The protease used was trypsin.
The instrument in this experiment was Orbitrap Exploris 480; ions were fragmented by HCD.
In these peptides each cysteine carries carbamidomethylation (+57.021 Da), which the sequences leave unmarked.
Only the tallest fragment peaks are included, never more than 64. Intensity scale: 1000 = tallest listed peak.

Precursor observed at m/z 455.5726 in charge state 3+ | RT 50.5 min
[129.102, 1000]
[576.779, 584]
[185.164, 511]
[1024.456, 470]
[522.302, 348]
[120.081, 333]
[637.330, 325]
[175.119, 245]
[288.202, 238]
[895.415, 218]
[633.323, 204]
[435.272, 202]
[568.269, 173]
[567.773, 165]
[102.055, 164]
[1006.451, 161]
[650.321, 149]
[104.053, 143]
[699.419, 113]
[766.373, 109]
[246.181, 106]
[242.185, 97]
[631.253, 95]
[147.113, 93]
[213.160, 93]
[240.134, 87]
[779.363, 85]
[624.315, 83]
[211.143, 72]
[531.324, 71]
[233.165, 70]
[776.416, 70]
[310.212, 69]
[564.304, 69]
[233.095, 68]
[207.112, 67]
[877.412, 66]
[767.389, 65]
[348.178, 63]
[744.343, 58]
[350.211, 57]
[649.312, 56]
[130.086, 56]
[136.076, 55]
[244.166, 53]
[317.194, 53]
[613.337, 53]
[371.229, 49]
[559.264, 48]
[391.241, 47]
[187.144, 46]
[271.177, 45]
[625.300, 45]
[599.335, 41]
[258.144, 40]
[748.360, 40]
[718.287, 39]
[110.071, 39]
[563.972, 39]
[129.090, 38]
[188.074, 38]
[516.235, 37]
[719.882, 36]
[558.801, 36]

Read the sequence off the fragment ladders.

The precursor sits at m/z 455.5726 with charge 3+, so the neutral mass is 1363.696 Da.

y series (read from the C-terminus; start 19.018, water plus a proton):
y1 175.119: +156.101 = R
y2 288.202: +113.083 = L/I
y3 435.272: +147.070 = F
y4 522.302: +87.030 = S
y5 637.330: +115.028 = D
y6 766.373: +129.043 = E
y7 895.415: +129.042 = E
y8 1024.456: +129.041 = E
Intact peptide (MH+) less the final y ion: 340.25 = an unassigned stretch

b-ion ladder, read starting at the N-terminus, from a single proton (1.007):
b2 213.160: +212.153 = a gap consistent with L/I + V
b? 599.335: +386.175 = an unassigned stretch

Joining the ladders at b 213.160 and y 1024.456: 128.09 = K

Partial sequence: [gap 212.153]KEEEDSFLR. Mass does not tell L from I, so L stands for either.

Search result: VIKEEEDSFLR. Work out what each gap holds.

VI accounts for the 212.153 gap (calc. 212.152).
Peptide mass: 1363.698 Da (calculated).

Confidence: 0.99
Assigned peaks:
ion	m/z
imm E	102.055
imm F	120.081
y_1	175.119
a_2	185.164
b_2	213.160
internal KE-H2O	240.134
internal IK	242.185
internal KE	258.144
y_2-NH3	271.177
y_2	288.202
internal IKE	371.229
y_3	435.272
y_4	522.302
y_9-H2O²⁺	567.773
y_9-NH3²⁺	568.269
y_9²⁺	576.779
b_5	599.335
y_10-H2O²⁺	624.315
y_10²⁺	633.323
y_5	637.330
y_6-H2O	748.360
y_6	766.373
y_7-H2O	877.412
y_7	895.415
y_8-H2O	1006.451
y_8	1024.456